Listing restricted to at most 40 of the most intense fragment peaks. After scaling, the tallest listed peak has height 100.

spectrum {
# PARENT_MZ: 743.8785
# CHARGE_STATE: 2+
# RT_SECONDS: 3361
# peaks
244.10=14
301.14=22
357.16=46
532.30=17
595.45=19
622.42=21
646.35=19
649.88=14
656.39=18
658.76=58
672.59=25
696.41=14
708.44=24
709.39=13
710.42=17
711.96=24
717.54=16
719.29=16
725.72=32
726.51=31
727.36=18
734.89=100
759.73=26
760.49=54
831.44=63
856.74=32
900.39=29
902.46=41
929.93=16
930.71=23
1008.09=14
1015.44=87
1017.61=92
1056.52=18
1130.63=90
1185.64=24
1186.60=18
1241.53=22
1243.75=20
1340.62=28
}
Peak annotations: 532.30 [y_6], 646.35 [y_7 +N], 760.49 [y_8 +N], 831.44 [y_9 +A], 902.46 [y_10 +A], 1017.61 [y_11 +D], 1130.63 [y_12 +L], 1243.75 [y_13 +I], 622.42 [y_13++], 244.10 [b_2 +NE], 357.16 [b_3 +I], 656.39 [b_6 +LDA], 1056.52 [b_10], 1241.53 [b_13 +GGA], 1340.62 [b_14 +V], 710.42 [b_7-NH3], 734.89 [parent-H2O++]
Peptide: NEILDAANNTGGAVK [99%]
PTMs: none; Bond coverage: 11 of 14; Protein: Small ribosomal subunit protein uS7 (rpsG, A6QEJ8); Position in protein: 122-136; Protein's organism: Staphylococcus aureus; Measured neutral mass: 1485.742 Da; Termini: one end was not made by the enzyme

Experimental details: The sample material stems from Staphylococcus aureus subsp. aureus str. Newman. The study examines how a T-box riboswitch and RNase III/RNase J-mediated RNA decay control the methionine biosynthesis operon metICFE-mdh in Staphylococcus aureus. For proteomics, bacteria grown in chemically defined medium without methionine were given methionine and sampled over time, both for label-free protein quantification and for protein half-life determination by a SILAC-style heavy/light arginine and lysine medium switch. Experimental condition: strain: Newman; material: cells; medium: chemically defined medium without methionine; treatment: methionine addition after methionine deprivation; dose: 10 mM methionine; time: 60 min after methionine addition; method: Orbitrap Elite, label-free. The enzyme used for digestion was trypsin. How were the ions fragmented? By CID. MS2 resolution: low (0.5 m/z tolerance).